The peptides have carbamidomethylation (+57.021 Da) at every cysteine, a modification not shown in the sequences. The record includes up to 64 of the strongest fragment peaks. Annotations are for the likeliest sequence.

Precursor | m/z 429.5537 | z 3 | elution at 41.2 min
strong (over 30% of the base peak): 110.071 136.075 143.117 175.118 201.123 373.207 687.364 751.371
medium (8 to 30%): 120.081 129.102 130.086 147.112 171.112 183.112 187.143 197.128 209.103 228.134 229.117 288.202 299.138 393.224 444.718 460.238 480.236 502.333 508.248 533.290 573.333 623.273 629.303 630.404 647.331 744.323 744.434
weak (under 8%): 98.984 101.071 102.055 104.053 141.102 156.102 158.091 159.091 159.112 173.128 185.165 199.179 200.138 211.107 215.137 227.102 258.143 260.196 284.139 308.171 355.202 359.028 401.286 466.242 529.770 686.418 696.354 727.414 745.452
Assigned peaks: [(175.118, "y1 +R"), (393.224, "y3 +FA"), (508.248, "y4 +D"), (623.273, "y5 +D"), (751.371, "y6 +K"), (444.718, "y7²⁺ +H"), (480.236, "y8²⁺ +A"), (529.770, "y9²⁺ +V"), (229.117, "b2 +DI"), (158.091, "y1-NH3"), (211.107, "b2-H2O"), (201.123, "a2"), (308.171, "int(VAH)"), (110.071, "Imm-H"), (120.081, "Imm-F")]
Likeliest peptide: DIVAHKDDFAR (99%)
Modifications: none | Monoisotopic mass: 1285.6415 Da | Backbone bonds with an ion: 8 of 10 | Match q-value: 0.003 | From protein: Major facilitator superfamily (MFS) profile domain-containing protein (MEDL_10382, A0A8S3QGH7) | Protein positions: 285-295 | Taxon: Mytilus edulis | Measured neutral mass: 1285.639 Da | Order taken from the database: D1-I2, F9-A10

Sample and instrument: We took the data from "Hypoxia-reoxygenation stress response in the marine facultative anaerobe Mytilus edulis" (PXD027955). The sample is from Mytilus edulis. Sample details: material: digestive gland mitochondria; extract: phosphoprotein enrichment; treatment: normoxic control. Enzyme: trypsin. The peptides were measured on Q Exactive.